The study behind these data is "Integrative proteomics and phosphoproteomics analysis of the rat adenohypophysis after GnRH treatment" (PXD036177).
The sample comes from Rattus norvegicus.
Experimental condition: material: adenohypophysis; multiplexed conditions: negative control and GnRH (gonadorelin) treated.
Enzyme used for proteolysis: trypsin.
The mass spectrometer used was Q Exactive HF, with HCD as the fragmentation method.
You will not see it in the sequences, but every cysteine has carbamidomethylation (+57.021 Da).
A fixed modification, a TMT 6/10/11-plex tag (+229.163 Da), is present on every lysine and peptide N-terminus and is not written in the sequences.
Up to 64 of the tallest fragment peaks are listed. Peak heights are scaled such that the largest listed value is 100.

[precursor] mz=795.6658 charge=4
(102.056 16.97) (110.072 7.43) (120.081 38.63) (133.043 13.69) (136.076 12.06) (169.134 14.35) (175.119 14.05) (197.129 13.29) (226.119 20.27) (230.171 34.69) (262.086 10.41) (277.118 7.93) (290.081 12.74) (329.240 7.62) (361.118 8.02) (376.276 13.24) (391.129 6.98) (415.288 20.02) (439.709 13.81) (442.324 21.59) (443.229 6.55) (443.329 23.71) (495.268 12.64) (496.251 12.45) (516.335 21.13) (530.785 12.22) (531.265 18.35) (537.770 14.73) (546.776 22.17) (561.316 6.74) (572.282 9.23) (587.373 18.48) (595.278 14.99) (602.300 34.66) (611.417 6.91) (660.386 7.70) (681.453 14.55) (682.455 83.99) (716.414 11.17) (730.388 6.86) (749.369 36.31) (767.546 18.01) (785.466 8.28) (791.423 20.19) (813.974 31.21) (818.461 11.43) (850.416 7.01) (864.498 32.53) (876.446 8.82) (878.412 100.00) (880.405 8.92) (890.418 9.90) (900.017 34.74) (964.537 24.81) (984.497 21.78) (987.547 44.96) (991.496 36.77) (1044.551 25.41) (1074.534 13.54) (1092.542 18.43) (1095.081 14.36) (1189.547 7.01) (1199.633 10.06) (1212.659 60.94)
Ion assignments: y1 +R at 175.12 | y4 +TWV at 561.32 | y5 +V at 660.39 | y6 +M at 791.42 | y8 +PV at 987.55 | y10 +PQ at 1212.66 | y11 2+ +K at 785.47 | y12 2+ +G at 813.97 | y13 2+ +T at 864.50 | y14 2+ +A at 900.02 | y15 2+ +E at 964.54 | y16 2+ +C at 1044.55 | y17 2+ +T at 1095.08 | y17 3+ at 730.39 | b3 +EGD at 531.27 | b4 +A at 602.30 | b5 +F at 749.37 | b6 +E at 878.41 | b7 +L at 991.50 | b8 +T at 1092.54 | b14 2+ at 984.50 | b8-H2O at 1074.53 | a6 at 850.42 | int PV-CO at 169.13 | int PV at 197.13 | int PQ at 226.12 | int TC at 262.09 | int FE at 277.12 | int CE at 290.08 | int CEA at 361.12 | int TCE at 391.13 | int GK at 415.29 | int TGK at 516.34 | int ATGK at 587.37 | imm E at 102.06 | imm F at 120.08 | imm C(cam) at 133.04 | intact tag at 230.17
Best hit: EGDAFELTCEATGKPQPVMVTWVR (99%)
Formula: C135[13C]8H225N33[15N]2O42S2
Share of listed intensity explained: 69%
Backbone bonds with an ion: 17 of 23
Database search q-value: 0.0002
Organism: Rattus norvegicus
Measured neutral mass: 3178.634 Da
Residues whose order the peaks leave open: E1-D3, P15-Q16, P17-V18, T21-V23